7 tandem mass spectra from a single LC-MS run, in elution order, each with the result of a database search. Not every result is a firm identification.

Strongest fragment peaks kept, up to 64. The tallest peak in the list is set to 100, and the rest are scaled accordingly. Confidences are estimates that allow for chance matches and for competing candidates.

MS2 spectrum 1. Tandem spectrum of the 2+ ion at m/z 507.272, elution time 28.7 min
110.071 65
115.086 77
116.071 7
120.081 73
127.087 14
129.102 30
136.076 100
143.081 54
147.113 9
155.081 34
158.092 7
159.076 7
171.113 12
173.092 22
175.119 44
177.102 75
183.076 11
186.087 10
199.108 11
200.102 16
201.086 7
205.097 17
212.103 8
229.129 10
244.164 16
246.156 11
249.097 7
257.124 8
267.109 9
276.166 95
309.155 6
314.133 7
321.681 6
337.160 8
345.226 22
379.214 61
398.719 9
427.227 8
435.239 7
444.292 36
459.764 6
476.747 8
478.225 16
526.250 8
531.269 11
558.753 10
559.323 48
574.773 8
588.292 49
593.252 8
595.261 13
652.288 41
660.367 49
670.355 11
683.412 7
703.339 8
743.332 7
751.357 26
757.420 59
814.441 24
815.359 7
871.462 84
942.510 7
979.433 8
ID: AAGGPTDVVAR
Reliability: confident
Modified residues: none
Matched intensity: 47%
Bonds covered: 9 of 10
Protein's organism: Cupriavidus metallidurans
Peptide ends: one end was not made by the enzyme
Ions assigned:
110.071 65 ?
115.086 77 a2
116.071 7 ?
120.081 73 ?
127.087 14 int(GP-CO)
129.102 30 ?
136.076 100 ?
143.081 54 b2
147.113 9 ?
155.081 34 int(GP)
158.092 7 y1-NH3
159.076 7 ?
171.113 12 int(VA)
173.092 22 ?
175.119 44 y1
177.102 75 ?
183.076 11 ?
186.087 10 int(AGG)
199.108 11 int(PT)
200.102 16 b3
201.086 7 ?
205.097 17 ?
212.103 8 int(GGP)
229.129 10 y2-NH3
244.164 16 ?
246.156 11 y2
249.097 7 ?
257.124 8 b4
267.109 9 ?
276.166 95 ?
309.155 6 ?
314.133 7 int(PTD)
321.681 6 y6-H2O++
337.160 8 ?
345.226 22 y3
379.214 61 y7++
398.719 9 y8-H2O++
427.227 8 y9-H2O++
435.239 7 ?
444.292 36 y4
459.764 6 ?
476.747 8 ?
478.225 16 ?
526.250 8 ?
531.269 11 ?
558.753 10 ?
559.323 48 y5
574.773 8 ?
588.292 49 ?
593.252 8 ?
595.261 13 ?
652.288 41 ?
660.367 49 y6
670.355 11 ?
683.412 7 ?
703.339 8 ?
743.332 7 ?
751.357 26 ?
757.420 59 y7
814.441 24 y8
815.359 7 ?
871.462 84 y9
942.510 7 ?
979.433 8 ?

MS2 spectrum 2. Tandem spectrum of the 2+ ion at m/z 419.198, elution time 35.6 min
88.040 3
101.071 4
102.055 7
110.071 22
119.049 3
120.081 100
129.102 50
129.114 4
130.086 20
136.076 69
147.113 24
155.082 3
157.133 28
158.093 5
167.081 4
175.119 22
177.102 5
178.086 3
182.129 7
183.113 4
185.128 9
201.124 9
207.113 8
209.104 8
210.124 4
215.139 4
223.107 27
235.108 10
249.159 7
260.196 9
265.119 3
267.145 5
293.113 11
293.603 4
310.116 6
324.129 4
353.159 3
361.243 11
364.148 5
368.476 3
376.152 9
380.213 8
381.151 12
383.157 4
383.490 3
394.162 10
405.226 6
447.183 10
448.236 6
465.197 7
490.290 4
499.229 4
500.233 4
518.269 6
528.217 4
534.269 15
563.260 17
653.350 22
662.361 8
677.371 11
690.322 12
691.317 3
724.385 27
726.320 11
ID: FGDHAYK
Reliability: likely
Ions assigned:
88.040 3 imm D
101.071 4 ?
102.055 7 ?
110.071 22 imm H
119.049 3 ?
120.081 100 imm F
129.102 50 y1-H2O
129.114 4 ?
130.086 20 y1-NH3
136.076 69 imm Y
147.113 24 y1
155.082 3 ?
157.133 28 ?
158.093 5 ?
167.081 4 ?
175.119 22 ?
177.102 5 a2
178.086 3 ?
182.129 7 ?
183.113 4 ?
185.128 9 ?
201.124 9 ?
207.113 8 ?
209.104 8 ?
210.124 4 ?
215.139 4 ?
223.107 27 ?
235.108 10 ?
249.159 7 ?
260.196 9 ?
265.119 3 ?
267.145 5 ?
293.113 11 ?
293.603 4 ?
310.116 6 int(GDH)
324.129 4 int(DHA)
353.159 3 ?
361.243 11 ?
364.148 5 ?
368.476 3 ?
376.152 9 ?
380.213 8 ?
381.151 12 int(GDHA)
383.157 4 ?
383.490 3 ?
394.162 10 ?
405.226 6 ?
447.183 10 ?
448.236 6 ?
465.197 7 ?
490.290 4 ?
499.229 4 ?
500.233 4 ?
518.269 6 y4
528.217 4 b5
534.269 15 ?
563.260 17 ?
653.350 22 ?
662.361 8 ?
677.371 11 ?
690.322 12 y6
691.317 3 ?
724.385 27 ?
726.320 11 ?

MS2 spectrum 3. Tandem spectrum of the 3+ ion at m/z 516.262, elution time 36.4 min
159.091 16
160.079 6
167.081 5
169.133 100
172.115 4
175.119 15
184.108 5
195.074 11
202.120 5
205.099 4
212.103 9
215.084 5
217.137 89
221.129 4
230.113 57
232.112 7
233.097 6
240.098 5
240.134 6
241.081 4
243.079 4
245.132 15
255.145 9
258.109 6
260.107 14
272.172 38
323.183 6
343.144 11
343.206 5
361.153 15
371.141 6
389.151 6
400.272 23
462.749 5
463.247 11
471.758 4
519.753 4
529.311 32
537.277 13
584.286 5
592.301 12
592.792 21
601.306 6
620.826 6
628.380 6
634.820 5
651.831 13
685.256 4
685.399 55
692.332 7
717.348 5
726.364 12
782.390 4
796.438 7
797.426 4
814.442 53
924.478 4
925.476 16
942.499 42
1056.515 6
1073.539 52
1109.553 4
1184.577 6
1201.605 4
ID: IMTQMQEGVEKPR
Reliability: confident
Modified residues: none
Matched intensity: 77%
Bonds covered: 12 of 12
Protein's organism: Cupriavidus metallidurans
Ions assigned:
159.091 16 ?
160.079 6 ?
167.081 5 ?
169.133 100 ?
172.115 4 ?
175.119 15 y1
184.108 5 ?
195.074 11 ?
202.120 5 int(TQ-CO)
205.099 4 int(MT-CO)
212.103 9 int(TQ-H2O)
215.084 5 int(MT-H2O)
217.137 89 a2
221.129 4 ?
230.113 57 int(TQ)
232.112 7 int(QM-CO)
233.097 6 int(MT)
240.098 5 int(QE-H2O)
240.134 6 ?
241.081 4 ?
243.079 4 ?
245.132 15 b2
255.145 9 y2-NH3
258.109 6 int(QE)
260.107 14 int(QM)
272.172 38 y2
323.183 6 ?
343.144 11 int(MTQ-H2O)
343.206 5 y6++
361.153 15 int(MTQ)
371.141 6 int(MQE-H2O)
389.151 6 int(MQE)
400.272 23 y3
462.749 5 y8-H2O++
463.247 11 y8-NH3++
471.758 4 y8++
519.753 4 ?
529.311 32 y4
537.277 13 y9++
584.286 5 ?
592.301 12 y10-H2O++
592.792 21 y10-NH3++
601.306 6 y10++
620.826 6 ?
628.380 6 y5
634.820 5 ?
651.831 13 y11++
685.256 4 ?
685.399 55 y6
692.332 7 ?
717.348 5 y12++
726.364 12 ?
782.390 4 ?
796.438 7 y7-H2O
797.426 4 y7-NH3
814.442 53 y7
924.478 4 y8-H2O
925.476 16 y8-NH3
942.499 42 y8
1056.515 6 y9-NH3
1073.539 52 y9
1109.553 4 ?
1184.577 6 y10-NH3
1201.605 4 y10

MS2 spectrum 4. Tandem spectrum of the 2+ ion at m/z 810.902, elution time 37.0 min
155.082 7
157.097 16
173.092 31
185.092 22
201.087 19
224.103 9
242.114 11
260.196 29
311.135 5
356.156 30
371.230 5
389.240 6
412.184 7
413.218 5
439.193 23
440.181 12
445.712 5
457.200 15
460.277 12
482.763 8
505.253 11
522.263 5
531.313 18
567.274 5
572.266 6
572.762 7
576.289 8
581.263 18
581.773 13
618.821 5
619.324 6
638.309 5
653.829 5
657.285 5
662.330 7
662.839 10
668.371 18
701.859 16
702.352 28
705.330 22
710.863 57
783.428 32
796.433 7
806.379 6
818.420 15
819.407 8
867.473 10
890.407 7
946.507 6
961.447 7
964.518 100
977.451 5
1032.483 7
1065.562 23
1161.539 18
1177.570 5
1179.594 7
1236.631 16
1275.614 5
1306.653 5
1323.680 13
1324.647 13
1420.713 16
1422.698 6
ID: AEPSGNTPAQHAAEIK
Reliability: confident
Modified residues: none
Matched intensity: 71%
Bonds covered: 13 of 15
Protein's organism: Cupriavidus metallidurans
Peptide ends: one end was not made by the enzyme
Ions assigned:
155.082 7 ?
157.097 16 int(PS-CO)
173.092 31 a2
185.092 22 int(PS)
201.087 19 b2
224.103 9 int(PSG-H2O)
242.114 11 int(PSG)
260.196 29 y2
311.135 5 ?
356.156 30 int(PSGN)
371.230 5 y3-H2O
389.240 6 y3
412.184 7 ?
413.218 5 ?
439.193 23 ?
440.181 12 ?
445.712 5 ?
457.200 15 ?
460.277 12 y4
482.763 8 y9++
505.253 11 int(PAQHA)
522.263 5 ?
531.313 18 y5
567.274 5 ?
572.266 6 b12-H2O++
572.762 7 b12-NH3++
576.289 8 int(PAQHAA)
581.263 18 b12++
581.773 13 ?
618.821 5 y12++
619.324 6 y12++ isotope
638.309 5 ?
653.829 5 y13-NH3++
657.285 5 b7
662.330 7 y13++
662.839 10 ?
668.371 18 y6
701.859 16 y14-H2O++
702.352 28 y14-NH3++
705.330 22 ?
710.863 57 y14++
783.428 32 ?
796.433 7 y7
806.379 6 ?
818.420 15 ?
819.407 8 ?
867.473 10 y8
890.407 7 ?
946.507 6 y9-H2O
961.447 7 ?
964.518 100 y9
977.451 5 ?
1032.483 7 ?
1065.562 23 y10
1161.539 18 b12
1177.570 5 ?
1179.594 7 y11
1236.631 16 y12
1275.614 5 ?
1306.653 5 y13-NH3
1323.680 13 y13
1324.647 13 ?
1420.713 16 y14
1422.698 6 ?

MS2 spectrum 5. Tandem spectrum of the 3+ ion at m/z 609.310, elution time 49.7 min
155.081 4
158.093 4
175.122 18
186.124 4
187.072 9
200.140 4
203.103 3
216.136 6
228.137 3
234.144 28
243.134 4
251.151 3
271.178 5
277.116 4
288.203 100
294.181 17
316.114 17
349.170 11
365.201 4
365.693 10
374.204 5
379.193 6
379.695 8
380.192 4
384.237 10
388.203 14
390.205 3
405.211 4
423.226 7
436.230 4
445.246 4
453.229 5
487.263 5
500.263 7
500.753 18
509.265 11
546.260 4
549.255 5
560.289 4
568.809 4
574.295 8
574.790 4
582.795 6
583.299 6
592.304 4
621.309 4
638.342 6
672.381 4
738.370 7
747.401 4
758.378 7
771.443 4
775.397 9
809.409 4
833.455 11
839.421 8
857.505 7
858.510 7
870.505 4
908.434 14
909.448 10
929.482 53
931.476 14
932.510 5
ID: QANRPAHLEFLAEN[Deamidated]SK
Reliability: likely
Ions assigned:
155.081 4 ?
158.093 4 ?
175.122 18 ?
186.124 4 ?
187.072 9 ?
200.140 4 ?
203.103 3 ?
216.136 6 y2-H2O
228.137 3 ?
234.144 28 y2
243.134 4 ?
251.151 3 ?
271.178 5 ?
277.116 4 ?
288.203 100 ?
294.181 17 ?
316.114 17 int(AEN[Deamidated])
349.170 11 y3
365.201 4 ?
365.693 10 ?
374.204 5 ?
379.193 6 b7-H2O++
379.695 8 b7-NH3++
380.192 4 int(HLE)
384.237 10 ?
388.203 14 b7++
390.205 3 int(LEF)
405.211 4 y7++
423.226 7 ?
436.230 4 b8-NH3++
445.246 4 ?
453.229 5 b4-NH3
487.263 5 ?
500.263 7 b9-H2O++
500.753 18 b9-NH3++
509.265 11 b9++
546.260 4 ?
549.255 5 y5
560.289 4 ?
568.809 4 ?
574.295 8 b10-NH3++
574.790 4 ?
582.795 6 b10++
583.299 6 b10++ isotope
592.304 4 ?
621.309 4 b6-NH3
638.342 6 b6
672.381 4 ?
738.370 7 ?
747.401 4 a7
758.378 7 b7-NH3
771.443 4 ?
775.397 9 b7
809.409 4 y7
833.455 11 ?
839.421 8 ?
857.505 7 ?
858.510 7 ?
870.505 4 ?
908.434 14 ?
909.448 10 ?
929.482 53 ?
931.476 14 ?
932.510 5 ?

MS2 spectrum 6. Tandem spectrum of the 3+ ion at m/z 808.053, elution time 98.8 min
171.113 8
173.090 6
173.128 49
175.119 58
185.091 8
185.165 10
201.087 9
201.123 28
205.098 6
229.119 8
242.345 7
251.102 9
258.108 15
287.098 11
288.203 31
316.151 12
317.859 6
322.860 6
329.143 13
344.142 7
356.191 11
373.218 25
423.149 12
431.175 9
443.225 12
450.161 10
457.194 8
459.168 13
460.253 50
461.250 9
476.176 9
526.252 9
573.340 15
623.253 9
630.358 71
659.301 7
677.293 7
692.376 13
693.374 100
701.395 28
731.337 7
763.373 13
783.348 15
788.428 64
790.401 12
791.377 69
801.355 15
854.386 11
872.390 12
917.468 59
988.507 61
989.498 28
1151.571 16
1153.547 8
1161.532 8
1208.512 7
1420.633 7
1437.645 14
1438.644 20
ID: SLDDLDAAAIN[Deamidated]GNYAESAGLSPTR
Reliability: likely
Could also be: SLDDLDAAAINGN[Deamidated]YAESAGLSPTR [unlikely]
Protein's organism: Cupriavidus metallidurans
Ions assigned (best match):
171.113 8 int(GL)
173.090 6 ?
173.128 49 a2
175.119 58 y1
185.091 8 int(SP)
185.165 10 ?
201.087 9 int(AE)
201.123 28 b2
205.098 6 ?
229.119 8 int(LD)
242.345 7 ?
251.102 9 ?
258.108 15 int(DAA)
287.098 11 int(N[Deamidated]GN)
288.203 31 ?
316.151 12 b3
317.859 6 ?
322.860 6 ?
329.143 13 int(DAAA)
344.142 7 ?
356.191 11 y3-NH3
373.218 25 y3
423.149 12 ?
431.175 9 b4
443.225 12 y4-NH3
450.161 10 int(N[Deamidated]GNY)
457.194 8 ?
459.168 13 ?
460.253 50 y4
461.250 9 ?
476.176 9 ?
526.252 9 b5-H2O
573.340 15 y5
623.253 9 ?
630.358 71 y6
659.301 7 ?
677.293 7 ?
692.376 13 ?
693.374 100 ?
701.395 28 y7
731.337 7 ?
763.373 13 ?
783.348 15 b8-H2O
788.428 64 y8
790.401 12 ?
791.377 69 ?
801.355 15 b8
854.386 11 b9-H2O
872.390 12 b9
917.468 59 y9
988.507 61 y10
989.498 28 ?
1151.571 16 y11
1153.547 8 ?
1161.532 8 ?
1208.512 7 ?
1420.633 7 y14-NH3
1437.645 14 y14
1438.644 20 y14 isotope

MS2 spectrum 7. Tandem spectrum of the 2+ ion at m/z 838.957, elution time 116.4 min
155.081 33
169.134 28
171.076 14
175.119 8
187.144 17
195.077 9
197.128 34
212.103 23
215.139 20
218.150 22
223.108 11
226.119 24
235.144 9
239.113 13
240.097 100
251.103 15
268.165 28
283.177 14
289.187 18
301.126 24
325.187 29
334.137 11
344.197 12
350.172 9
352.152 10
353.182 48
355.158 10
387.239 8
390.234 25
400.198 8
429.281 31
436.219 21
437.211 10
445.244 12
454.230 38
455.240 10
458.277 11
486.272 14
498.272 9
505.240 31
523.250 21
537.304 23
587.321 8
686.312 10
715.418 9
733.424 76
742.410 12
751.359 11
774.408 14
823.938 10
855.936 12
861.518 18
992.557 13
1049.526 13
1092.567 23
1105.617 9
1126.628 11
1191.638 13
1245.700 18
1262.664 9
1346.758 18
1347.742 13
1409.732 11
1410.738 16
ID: PGIFAVGDINTYPGKK
Reliability: likely
Ions assigned:
155.081 33 b2
169.134 28 ?
171.076 14 ?
175.119 8 ?
187.144 17 ?
195.077 9 ?
197.128 34 ?
212.103 23 ?
215.139 20 ?
218.150 22 ?
223.108 11 ?
226.119 24 ?
235.144 9 ?
239.113 13 ?
240.097 100 ?
251.103 15 ?
268.165 28 b3
283.177 14 ?
289.187 18 ?
301.126 24 ?
325.187 29 ?
334.137 11 ?
344.197 12 ?
350.172 9 ?
352.152 10 ?
353.182 48 ?
355.158 10 ?
387.239 8 ?
390.234 25 ?
400.198 8 ?
429.281 31 y4
436.219 21 ?
437.211 10 ?
445.244 12 ?
454.230 38 ?
455.240 10 ?
458.277 11 a5
486.272 14 b5
498.272 9 ?
505.240 31 ?
523.250 21 ?
537.304 23 ?
587.321 8 y11-H2O++
686.312 10 ?
715.418 9 ?
733.424 76 ?
742.410 12 ?
751.359 11 ?
774.408 14 ?
823.938 10 ?
855.936 12 ?
861.518 18 ?
992.557 13 ?
1049.526 13 ?
1092.567 23 y10
1105.617 9 ?
1126.628 11 ?
1191.638 13 y11
1245.700 18 ?
1262.664 9 y12
1346.758 18 ?
1347.742 13 ?
1409.732 11 y13
1410.738 16 y13 isotope

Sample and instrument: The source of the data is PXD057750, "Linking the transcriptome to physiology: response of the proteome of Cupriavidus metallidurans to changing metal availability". organism=Cupriavidus metallidurans CH34. Ultrasonication, ultracentrifugation into soluble and membrane fractions, SP3 digestion with trypsin/Lys-C, C18 cleanup; 180 min nanoLC gradient, Orbitrap Exploris 480 with FAIMS, label-free. Sample details: medium: Tris-buffered mineral salt medium with sodium gluconate. The protein sample was treated with trypsin for digestion. The instrument in this experiment was Orbitrap Exploris 480; ions were fragmented by HCD.